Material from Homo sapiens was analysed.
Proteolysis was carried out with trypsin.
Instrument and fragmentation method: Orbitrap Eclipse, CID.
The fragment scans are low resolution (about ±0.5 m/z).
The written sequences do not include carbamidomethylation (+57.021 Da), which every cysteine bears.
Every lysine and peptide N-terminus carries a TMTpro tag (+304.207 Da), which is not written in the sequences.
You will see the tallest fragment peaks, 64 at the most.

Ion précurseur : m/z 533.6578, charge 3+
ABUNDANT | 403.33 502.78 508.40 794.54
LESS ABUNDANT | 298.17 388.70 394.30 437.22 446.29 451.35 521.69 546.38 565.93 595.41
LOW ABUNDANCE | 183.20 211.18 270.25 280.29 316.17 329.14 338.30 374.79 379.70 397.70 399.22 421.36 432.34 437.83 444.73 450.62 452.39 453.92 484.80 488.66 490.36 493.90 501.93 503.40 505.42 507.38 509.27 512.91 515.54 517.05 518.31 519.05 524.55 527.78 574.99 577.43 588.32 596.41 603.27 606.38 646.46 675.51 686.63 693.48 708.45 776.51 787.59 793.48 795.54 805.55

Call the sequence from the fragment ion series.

The precursor sits at m/z 533.6578 with charge 3+, so the neutral mass is 1597.952 Da.

y series, reading in from the C-terminus, initial value water plus a proton (19.018):
y1 451.35: +432.33 = K(+304.21)
y2 508.40: +57.05 = G
y3 595.41: +87.01 = S
y4 708.45: +113.04 = L/I
y5 805.55: +97.10 = P
What is left from the last y ion to MH+: 793.41 = a gap that could be G + K(+304.21), after taking off the terminal +304.21

Stepping through the b ions from the N-terminus, beginning from a proton (1.007):
b2 505.42: +504.41 = a gap that could be A + E, or L/I + S, or T + V, after taking off the terminal +304.21
b3 606.38: +100.96 = T
b4 693.48: +87.10 = S
b5 794.54: +101.06 = T

These singly charged ions give only part of the sequence: [504.41]TSTPLSGK. Leu and Ile weigh the same, so both are written L.

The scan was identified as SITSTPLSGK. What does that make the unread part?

504.41 Da is [TMTpro]-SI, whose residues add up to 504.323.
Whole peptide: calculated 1597.954 Da, measured 1597.952.

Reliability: almost certain
Assignments: 298.17: y3++, 388.70: b5-H2O++, 394.30: y5-H2O++, 403.33: y5++, 437.22: b6-H2O++, 446.29: b6++, 451.35: y1, 452.39: y1 13C, 453.92: y6++, 490.36: y2-H2O, 502.78: b7++, 505.42: b2, 508.40: y2, 509.27: y2 13C, 546.38: b8++, 565.93: b9-H2O++, 574.99: b9++, 577.43: y3-H2O, 595.41: y3, 596.41: y3 13C, 606.38: b3, 675.51: b4-H2O, 693.48: b4, 708.45: y4, 776.51: b5-H2O, 794.54: b5, 795.54: b5 13C, 805.55: y5